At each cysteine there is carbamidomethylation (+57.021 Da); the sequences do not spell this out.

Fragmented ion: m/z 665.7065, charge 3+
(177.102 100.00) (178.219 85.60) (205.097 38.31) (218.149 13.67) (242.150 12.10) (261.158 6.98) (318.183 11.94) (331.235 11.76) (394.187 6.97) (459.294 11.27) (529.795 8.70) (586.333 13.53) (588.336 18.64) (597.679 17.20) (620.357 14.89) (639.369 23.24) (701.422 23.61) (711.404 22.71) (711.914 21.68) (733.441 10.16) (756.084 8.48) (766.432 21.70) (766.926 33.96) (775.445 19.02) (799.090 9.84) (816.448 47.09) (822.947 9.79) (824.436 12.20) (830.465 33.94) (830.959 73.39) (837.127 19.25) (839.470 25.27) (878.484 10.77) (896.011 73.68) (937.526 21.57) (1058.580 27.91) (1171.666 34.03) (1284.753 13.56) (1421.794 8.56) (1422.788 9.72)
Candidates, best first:
1. GFLQQHILK[GG]DLEQLAK (very high, 99%)
Mods: a diglycine remnant of ubiquitin on K9
Elemental formula: C90H147N25O26
Precursor mass error: +1.4 ppm
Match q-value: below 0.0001
Protein match: E3 ubiquitin-protein ligase RNF213 (RNF213, Q63HN8)
Protein positions: 4614-4629
Species: Homo sapiens
Stretches of unproven order: G1-F2, A15-K16
Ion assignments: 177.10: a(2); 205.10: b(2); 218.15: y(2); 242.15: internal LQ; 261.16: internal FL; 318.18: b(3); 331.24: y(3); 394.19: internal QQH; 459.29: y(4); 529.80: y(8)^2; 586.33: y(9)^2; 588.34: y(5); 597.68: y(14)^3; 701.42: y(6); 711.40: y(11)^2; 766.43: y(12)-H2O^2; 766.93: y(12)-NH3^2; 775.45: y(12)^2; 816.45: y(7); 824.44: b(7); 830.47: y(13)-H2O^2; 830.96: y(13)-NH3^2; 839.47: y(13)^2; 896.01: y(14)^2; 937.53: b(8); 1058.58: y(8); 1171.67: y(9); 1284.75: y(10); 1421.79: y(11); 1422.79: y(11) M+1

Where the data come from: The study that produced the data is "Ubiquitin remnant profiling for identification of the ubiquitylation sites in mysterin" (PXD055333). The sample comes from Homo sapiens. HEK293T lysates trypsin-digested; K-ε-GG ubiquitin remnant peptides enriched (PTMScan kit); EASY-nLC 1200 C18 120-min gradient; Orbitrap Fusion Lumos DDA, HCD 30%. Experimental condition: strain: HEK293T; material: cells; genotype: mysterin RZ finger mutant (H4509A) overexpression; extract: K-ε-GG ubiquitin remnant peptide enrichment. Proteins were cut into peptides with trypsin. Data were collected with HCD fragmentation on Orbitrap Fusion Lumos.